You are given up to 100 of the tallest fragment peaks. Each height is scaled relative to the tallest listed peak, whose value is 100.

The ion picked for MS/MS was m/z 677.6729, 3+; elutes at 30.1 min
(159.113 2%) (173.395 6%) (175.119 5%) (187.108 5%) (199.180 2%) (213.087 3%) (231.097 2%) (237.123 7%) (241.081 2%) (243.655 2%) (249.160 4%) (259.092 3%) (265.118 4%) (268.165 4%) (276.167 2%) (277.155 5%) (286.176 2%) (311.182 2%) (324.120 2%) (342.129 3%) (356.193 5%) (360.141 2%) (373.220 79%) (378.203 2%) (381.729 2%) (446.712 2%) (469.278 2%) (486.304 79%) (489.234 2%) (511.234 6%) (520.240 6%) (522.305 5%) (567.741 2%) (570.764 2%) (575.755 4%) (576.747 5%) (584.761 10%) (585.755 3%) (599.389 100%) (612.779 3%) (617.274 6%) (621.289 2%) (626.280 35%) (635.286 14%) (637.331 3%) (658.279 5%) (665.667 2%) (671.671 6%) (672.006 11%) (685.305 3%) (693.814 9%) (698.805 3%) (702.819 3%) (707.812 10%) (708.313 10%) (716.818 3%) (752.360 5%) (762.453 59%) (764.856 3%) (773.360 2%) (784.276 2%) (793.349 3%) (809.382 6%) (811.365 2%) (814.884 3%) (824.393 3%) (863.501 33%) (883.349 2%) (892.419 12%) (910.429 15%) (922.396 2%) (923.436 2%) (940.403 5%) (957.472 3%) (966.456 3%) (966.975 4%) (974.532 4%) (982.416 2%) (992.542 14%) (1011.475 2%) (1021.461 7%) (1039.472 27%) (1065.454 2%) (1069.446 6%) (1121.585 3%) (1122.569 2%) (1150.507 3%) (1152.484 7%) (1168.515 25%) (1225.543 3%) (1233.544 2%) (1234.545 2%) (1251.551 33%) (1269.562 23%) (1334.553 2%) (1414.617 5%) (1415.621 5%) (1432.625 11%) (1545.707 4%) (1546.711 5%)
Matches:
1. VSVVHDDGTEETYLLPTR	confident
Error: +0.6 ppm
Bonds covered: 15 of 17
Precursor neutral mass: 2029.997 Da
Stretches of unproven order: V1-S2, V4-H5
Labelled peaks:
y5 599.389
y3 373.220
y4 486.304
y6 762.453
b12-H2O^2 626.280
b12-H2O 1251.551
y7 863.501
b10 1039.472
b11 1168.515
b12 1269.562
b9 910.429
b12^2 635.286
y8 992.542
b9-H2O 892.419
prec-H2O^3 iso1 672.006
b13 1432.625
b13-H2O^2 iso1 708.313
b13-H2O^2 707.812
b11^2 584.761
b10-H2O 1021.461
internal TY-CO 237.123
b10^2 520.240
b8 809.382
b10-H2O^2 511.234
prec-H2O^3 671.671
b2 187.108
b7 752.360
y1 175.119
y3-NH3 356.193
b14 iso1 1546.711
b5 522.305
b13-H2O iso1 1415.621
b13-H2O 1414.617
internal YL 277.155
b14 1545.707
internal YL-CO 249.160
y8-H2O 974.532
internal TY 265.118
b3-H2O 268.165
b11-H2O^2 575.755
y14-H2O^2 814.884
b13^2 716.818
internal TE-H2O 213.087
b6 637.331
internal TEE-H2O 342.129
internal EE 259.092
y9 1121.585
y17-H2O^2 957.472
b11-H2O 1150.507
a2 159.113
b9-H2O^2 446.712
internal TYL 378.203
y6^2 381.729
b14^2 773.360
b3 286.176
internal EE-H2O 241.081
internal TEE 360.141
internal TE 231.097
y4^2 243.655
y2 276.167
y4-NH3 469.278
a10 1011.475

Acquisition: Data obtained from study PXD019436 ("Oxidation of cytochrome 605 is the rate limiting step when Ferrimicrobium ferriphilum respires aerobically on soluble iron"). Source species: Ferrimicrobium acidiphilum DSM 19497. Sample details: run type: fraction series; strain: DSM 19497; material: cells; fraction: basic reverse phase fraction 07. The proteins underwent trypsin digestion. Instrument = Orbitrap Fusion; fragmentation = HCD.